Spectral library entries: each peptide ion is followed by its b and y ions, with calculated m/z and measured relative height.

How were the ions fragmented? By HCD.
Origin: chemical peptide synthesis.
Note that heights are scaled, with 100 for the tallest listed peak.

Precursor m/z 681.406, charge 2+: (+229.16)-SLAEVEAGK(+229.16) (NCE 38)
317.202 72 b1
376.276 32 y1
430.286 55 b2
433.297 55 y2
501.323 49 b3
504.334 77 y3
630.366 100 b4
633.377 50 y4
729.434 39 b5
732.445 45 y5
858.477 50 b6
861.488 28 y6
929.514 24 b7
932.525 36 y7
986.536 9 b8
1045.609 14 y8

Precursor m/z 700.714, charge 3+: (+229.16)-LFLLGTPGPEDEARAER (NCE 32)
175.119 61 y1
266.154 2 y4 2+
301.672 47 y5 2+
304.162 3 y2
343.254 43 b1
366.193 96 y6 2+
375.199 9 y3
423.707 30 y7 2+
490.323 29 b2
536.755 17 y9 2+
565.265 5 y10 2+
603.407 51 b3
613.792 100 y11 2+
664.315 10 y12 2+
692.826 35 y13 2+
716.491 38 b4
731.379 10 y6
749.368 30 y14 2+
773.512 41 b5
805.910 23 y15 2+
846.406 3 y7
863.472 7 b14 2+
874.560 63 b6
879.444 55 y16 2+
898.991 3 b15 2+
963.512 47 b16 2+
975.449 1 y8
1028.634 7 b8
1072.502 4 y9
1129.523 4 y10
1226.576 9 y11
1254.729 3 b10
1369.756 11 b11
1384.645 2 y13

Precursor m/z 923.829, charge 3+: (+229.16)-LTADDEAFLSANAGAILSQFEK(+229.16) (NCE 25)
343.254 3 b1
376.276 37 y1
490.784 4 y6 2+
505.318 37 y2
611.356 4 y9 2+
652.387 53 y3
780.445 34 y4
782.930 4 y13 2+
867.477 100 y5
874.436 10 b6
945.473 41 b7
980.561 89 y6
1092.541 41 b8
1093.646 33 y7
1164.683 11 y8
1205.625 49 b9
1221.704 43 y9
1363.694 11 b11
1406.784 11 y11
1477.737 9 b12
1548.774 7 b13
1564.853 6 y13
1676.833 4 b15

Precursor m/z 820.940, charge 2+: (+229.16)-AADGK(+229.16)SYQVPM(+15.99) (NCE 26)
166.053 3 y1
263.106 54 y2
301.207 3 b1
362.174 4 y3
372.244 2 b2
487.271 20 b3
494.795 1 b6 2+
576.327 2 b7 2+
640.356 26 b8 2+
689.890 100 b9 2+
738.417 4 b10 2+
1151.646 1 b7
1154.608 4 y8
1279.705 3 b8
1378.773 8 b9

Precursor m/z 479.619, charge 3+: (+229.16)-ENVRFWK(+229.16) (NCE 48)
359.213 60 b1
364.716 20 b4 2+
376.276 70 y1
438.250 2 b5 2+
473.256 100 b2
482.800 2 y5 2+
539.822 4 y6 2+
562.355 32 y2
572.324 27 b3
709.423 14 y3

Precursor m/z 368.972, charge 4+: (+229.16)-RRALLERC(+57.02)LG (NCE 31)
181.462 10 b2 3+
189.123 5 y2
205.141 11 b3 3+
242.836 10 b4 3+
271.690 9 b2 2+
280.531 4 b5 3+
307.208 4 b3 2+
323.545 19 b6 3+
363.750 10 b4 2+
375.579 100 b7 3+
428.922 19 b8 3+
484.814 45 b6 2+
505.255 17 y4
562.864 14 b7 2+
634.298 27 y5
747.382 13 y6
860.466 5 y7
931.503 5 y8
968.620 4 b6

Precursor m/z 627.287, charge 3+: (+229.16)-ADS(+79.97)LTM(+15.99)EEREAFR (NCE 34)
175.119 75 y1
301.207 15 b1
322.187 7 y2
339.688 45 y5 2+
393.224 26 y3
404.209 100 y6 2+
416.234 46 b2
468.730 15 y7 2+
522.267 17 y4
542.248 10 y8 2+
592.772 19 y9 2+
649.314 34 y10 2+
732.813 5 y11 2+
807.411 4 y6
853.371 5 b12 2+
1073.442 3 b7

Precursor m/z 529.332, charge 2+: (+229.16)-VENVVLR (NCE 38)
175.119 100 y1
288.203 7 y2
329.239 16 b1
387.271 5 y3
458.281 18 b2
486.340 3 y4
572.324 56 b3
600.383 20 y5
671.393 73 b4
729.425 18 y6
770.461 51 b5
883.545 17 b6